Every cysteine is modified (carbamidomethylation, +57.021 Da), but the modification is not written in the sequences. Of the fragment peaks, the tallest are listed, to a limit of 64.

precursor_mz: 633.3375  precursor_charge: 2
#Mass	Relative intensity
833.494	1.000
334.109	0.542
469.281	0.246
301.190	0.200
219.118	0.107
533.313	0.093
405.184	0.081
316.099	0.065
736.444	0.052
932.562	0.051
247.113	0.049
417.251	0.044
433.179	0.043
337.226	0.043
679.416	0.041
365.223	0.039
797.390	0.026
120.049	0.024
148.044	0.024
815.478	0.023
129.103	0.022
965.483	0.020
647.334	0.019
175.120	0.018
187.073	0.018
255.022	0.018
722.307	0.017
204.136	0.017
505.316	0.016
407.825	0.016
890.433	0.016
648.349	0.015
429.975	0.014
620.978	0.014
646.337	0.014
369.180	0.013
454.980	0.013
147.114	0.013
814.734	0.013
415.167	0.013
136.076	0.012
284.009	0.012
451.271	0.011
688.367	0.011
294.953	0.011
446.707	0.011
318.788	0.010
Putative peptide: GEM[+15.9949]VPGPLPAPGK
Confidence: 99%
Molecular formula: C56H92N14O17S | Monoisotopic mass: 1264.6486 Da | Precursor error: +9.4 ppm | Bonds covered: 9 of 12 | Taxon: Homo sapiens | Precursor neutral mass: 1264.660 Da | Residues the ladder does not order: G1-E2, P7-L8, P9-A10
Assignments:
ion	m/z
y1 +K	147.114
y2 +G	204.136
y3 +P	301.190
y5 +PA	469.281
y7 +PL	679.416
y8 +G	736.444
y9 +P	833.494
y9^2	417.251
y10 +V	932.562
b2 +GE	187.073
b3 +M[+15.9949]	334.109
b4 +V	433.179
b8	797.390
b10 +PA	965.483
y1-H2O	129.103
b3-H2O	316.099
b4-CH4SO	369.180
b4-H2O	415.167
a4	405.184
internal M[+15.9949]V-CO	219.118
internal M[+15.9949]V	247.113
internal PGPL	365.223
internal PGPLPA	533.313

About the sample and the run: Sample source (organism): Homo sapiens. Precursors were fragmented using HCD.